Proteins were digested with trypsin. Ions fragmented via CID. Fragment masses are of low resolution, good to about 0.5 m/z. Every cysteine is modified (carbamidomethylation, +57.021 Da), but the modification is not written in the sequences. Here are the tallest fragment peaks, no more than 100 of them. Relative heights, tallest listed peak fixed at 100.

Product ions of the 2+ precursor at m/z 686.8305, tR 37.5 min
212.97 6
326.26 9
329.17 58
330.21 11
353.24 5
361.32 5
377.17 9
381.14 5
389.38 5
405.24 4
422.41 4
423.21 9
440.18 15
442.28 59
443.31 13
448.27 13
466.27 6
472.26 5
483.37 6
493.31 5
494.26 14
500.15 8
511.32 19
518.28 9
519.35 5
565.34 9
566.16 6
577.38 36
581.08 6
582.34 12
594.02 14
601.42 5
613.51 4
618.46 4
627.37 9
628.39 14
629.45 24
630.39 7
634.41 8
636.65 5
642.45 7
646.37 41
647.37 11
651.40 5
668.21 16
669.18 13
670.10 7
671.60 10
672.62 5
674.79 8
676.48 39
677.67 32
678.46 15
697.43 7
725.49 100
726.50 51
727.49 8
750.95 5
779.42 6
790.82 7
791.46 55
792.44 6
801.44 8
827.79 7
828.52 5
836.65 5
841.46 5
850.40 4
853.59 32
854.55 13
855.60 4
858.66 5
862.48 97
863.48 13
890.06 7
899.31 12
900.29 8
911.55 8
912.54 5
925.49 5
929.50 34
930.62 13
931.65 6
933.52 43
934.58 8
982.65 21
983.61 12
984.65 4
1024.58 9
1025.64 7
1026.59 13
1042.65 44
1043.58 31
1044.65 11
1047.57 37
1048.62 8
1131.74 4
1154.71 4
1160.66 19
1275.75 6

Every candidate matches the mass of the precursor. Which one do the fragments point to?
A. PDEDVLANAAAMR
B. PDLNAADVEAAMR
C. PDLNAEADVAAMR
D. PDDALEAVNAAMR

Candidate B.

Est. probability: 0.99
Labelled peaks: y3 = 377.17 | y4 = 448.27 | y5 = 577.38 | y6 = 676.48 | y7 = 791.46 | y8 = 862.48 | y9 = 933.52 | y10 = 1047.57 | y11 = 1160.66 | y12 = 1275.75 | b3 = 326.26 | b4 = 440.18 | b5 = 511.32 | b6 = 582.34 | b7 = 697.43 | b9 = 925.49 | b4-H2O = 422.41 | b4-NH3 = 423.21 | b5-H2O = 493.31 | b5-NH3 = 494.26 | b6-NH3 = 565.34 | b8-NH3 = 779.42 | a5 = 483.37 | y7 M+1 = 792.44 | y8 M+1 = 863.48 | y9 M+1 = 934.58 | y10 M+1 = 1048.62